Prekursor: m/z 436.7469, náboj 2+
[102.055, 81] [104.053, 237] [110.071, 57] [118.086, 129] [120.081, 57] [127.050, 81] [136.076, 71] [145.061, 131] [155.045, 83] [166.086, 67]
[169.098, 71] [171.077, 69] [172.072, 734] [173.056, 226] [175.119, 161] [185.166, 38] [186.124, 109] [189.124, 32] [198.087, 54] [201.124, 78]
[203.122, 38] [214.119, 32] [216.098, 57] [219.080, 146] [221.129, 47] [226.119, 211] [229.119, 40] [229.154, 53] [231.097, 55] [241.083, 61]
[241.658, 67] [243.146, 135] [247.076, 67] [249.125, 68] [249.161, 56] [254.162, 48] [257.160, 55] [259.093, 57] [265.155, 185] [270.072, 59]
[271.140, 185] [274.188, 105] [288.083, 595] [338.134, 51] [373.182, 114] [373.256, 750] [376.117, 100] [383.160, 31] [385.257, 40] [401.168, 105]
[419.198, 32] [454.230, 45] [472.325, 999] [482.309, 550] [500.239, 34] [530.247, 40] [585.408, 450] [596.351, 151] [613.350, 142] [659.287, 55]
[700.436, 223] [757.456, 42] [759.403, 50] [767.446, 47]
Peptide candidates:
1) DGDLVVVR	0.99
Elemental formula: C37H65N11O13 | Mass error: +3.3 ppm | Explained intensity: 46% | Bonds covered: 7 of 7 | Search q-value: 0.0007 | Peptide ends: one end was not made by the enzyme
Labelled peaks:
175.119	y1
274.188	y2
373.256	y3
472.325	y4
585.408	y5
700.436	y6
757.456	y7
173.056	b2
288.083	b3
401.168	b4
500.239	b5
257.160	y2-NH3
155.045	b2-H2O
270.072	b3-H2O
383.160	b4-H2O
145.061	a2
201.124	internal DL-CO
229.119	internal DL

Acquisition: Sample conditions: organism: Desulfofundulus kuznetsovii; strain: TPOSR; material: cells; genotype: wild type; treatment: electron donor: butanol; dose: 5 mM; medium: sulfate basal medium with cobalt and vitamin B12; time: mid-exponential phase; setting: 55 °C. The protein sample was treated with trypsin for digestion. Recorded with HCD fragmentation (instrument: Orbitrap Exploris 480).